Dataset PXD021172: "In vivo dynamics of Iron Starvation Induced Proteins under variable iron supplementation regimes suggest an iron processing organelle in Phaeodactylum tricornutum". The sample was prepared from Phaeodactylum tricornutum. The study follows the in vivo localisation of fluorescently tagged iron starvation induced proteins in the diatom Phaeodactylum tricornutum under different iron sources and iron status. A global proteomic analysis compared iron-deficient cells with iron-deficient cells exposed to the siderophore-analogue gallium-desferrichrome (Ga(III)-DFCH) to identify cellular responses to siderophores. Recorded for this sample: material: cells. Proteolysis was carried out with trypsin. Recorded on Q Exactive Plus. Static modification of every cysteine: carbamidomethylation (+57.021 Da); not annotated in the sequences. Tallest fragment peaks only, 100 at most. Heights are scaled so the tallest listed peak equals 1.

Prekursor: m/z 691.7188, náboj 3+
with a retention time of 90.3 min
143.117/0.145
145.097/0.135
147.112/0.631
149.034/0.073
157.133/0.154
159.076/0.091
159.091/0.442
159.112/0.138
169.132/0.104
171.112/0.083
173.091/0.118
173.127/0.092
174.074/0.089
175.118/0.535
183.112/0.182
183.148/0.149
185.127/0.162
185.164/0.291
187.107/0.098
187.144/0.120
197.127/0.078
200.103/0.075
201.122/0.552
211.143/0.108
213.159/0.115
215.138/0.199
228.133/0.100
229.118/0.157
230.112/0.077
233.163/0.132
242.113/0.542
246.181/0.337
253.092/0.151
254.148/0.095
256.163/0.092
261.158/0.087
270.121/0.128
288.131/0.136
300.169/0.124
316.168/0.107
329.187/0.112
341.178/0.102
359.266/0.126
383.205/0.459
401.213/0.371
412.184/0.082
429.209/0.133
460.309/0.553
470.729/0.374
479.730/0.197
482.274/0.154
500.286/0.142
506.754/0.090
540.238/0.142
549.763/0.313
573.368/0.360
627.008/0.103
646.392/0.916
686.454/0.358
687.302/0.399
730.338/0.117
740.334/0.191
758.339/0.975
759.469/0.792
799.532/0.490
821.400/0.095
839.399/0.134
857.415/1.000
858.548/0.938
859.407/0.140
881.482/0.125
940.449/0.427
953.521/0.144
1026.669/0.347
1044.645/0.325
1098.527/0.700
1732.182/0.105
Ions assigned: 147.11 (y1 +K), 246.18 (y2 +V), 359.27 (y3 +L), 460.31 (y4 +T), 646.39 (y5 +W), 759.47 (y6 +I), 858.55 (y7 +V), 1044.65 (y9 +SV), 540.24 (b5), 687.30 (b6 +F), 758.34 (b7 +A), 857.42 (b8 +V), 429.21 (b8²⁺), 479.73 (b9²⁺ +T), 740.33 (b7-H2O), 839.40 (b8-H2O), 940.45 (b9-H2O), 470.73 (b9-H2O²⁺), 1098.53 (b11-H2O), 549.76 (b11-H2O²⁺), 143.12 (internal-AV-CO), 145.10 (internal-TA-CO), 159.08 (internal-AS), 159.11 (internal-SV-CO), 171.11 (internal-AV), 173.09 (internal-TA), 173.13 (internal-VT-CO), 183.11 (internal-VT-H2O), 185.16 (internal-VI-CO), 187.11 (internal-SV), 187.14 (internal-TL-CO), 197.13 (internal-TL-H2O), 201.12 (internal-VT), 213.16 (internal-VI), 215.14 (internal-TL), 253.09 (internal-HD), 270.12 (internal-WT-H2O), 288.13 (internal-WT), 300.17 (internal-IW), 383.21 (internal-IWT-H2O), 401.21 (internal-IWT), 500.29 (internal-VIWT), 159.09 (immonium W)
Suggested sequence: TSVHDFAVTASVVIWTLVK - 98%
PTMs: none; Matched intensity: 71%; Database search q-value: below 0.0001; Precursor neutral mass: 2072.135 Da; Order taken from the database: T1-D5, S11-V12